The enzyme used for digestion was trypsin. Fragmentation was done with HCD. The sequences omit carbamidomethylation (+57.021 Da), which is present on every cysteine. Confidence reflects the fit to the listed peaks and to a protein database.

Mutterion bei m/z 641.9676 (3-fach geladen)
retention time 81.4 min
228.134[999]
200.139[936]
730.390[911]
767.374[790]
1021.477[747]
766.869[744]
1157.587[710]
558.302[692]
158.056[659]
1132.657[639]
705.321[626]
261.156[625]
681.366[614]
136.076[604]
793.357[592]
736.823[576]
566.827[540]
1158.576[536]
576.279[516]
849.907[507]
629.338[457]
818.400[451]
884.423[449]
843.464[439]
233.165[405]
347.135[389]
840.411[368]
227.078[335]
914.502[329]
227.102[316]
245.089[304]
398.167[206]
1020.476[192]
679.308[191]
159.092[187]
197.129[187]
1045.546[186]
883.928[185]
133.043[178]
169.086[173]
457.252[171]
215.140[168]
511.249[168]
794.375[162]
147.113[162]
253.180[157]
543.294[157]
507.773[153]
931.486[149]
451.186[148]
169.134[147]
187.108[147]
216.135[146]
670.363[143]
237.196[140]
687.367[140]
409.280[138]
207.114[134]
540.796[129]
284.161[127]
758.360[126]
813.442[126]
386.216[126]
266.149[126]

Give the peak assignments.
147.113 [y1 +K], 261.156 [y2 +N], 576.279 [y4 +WE], 705.321 [y5 +E], 818.400 [y6 +L], 931.486 [y7 +I], 1157.587 [y9 +PE], 766.869 [y12^2 +CSK], 840.411 [y13^2 +F], 883.928 [y14^2 +S], 158.056 [b1 +(carb)-N], 245.089 [b2 +S], 758.360 [y12-NH3^2], 227.078 [b2-H2O], 133.043 [C(cam) immonium], 159.092 [W immonium], 767.374 [y12^2+i]

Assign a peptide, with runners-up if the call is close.
(carb)-NSFCSKPEILEWENK
Reliability: secure
Other contenders: nothing close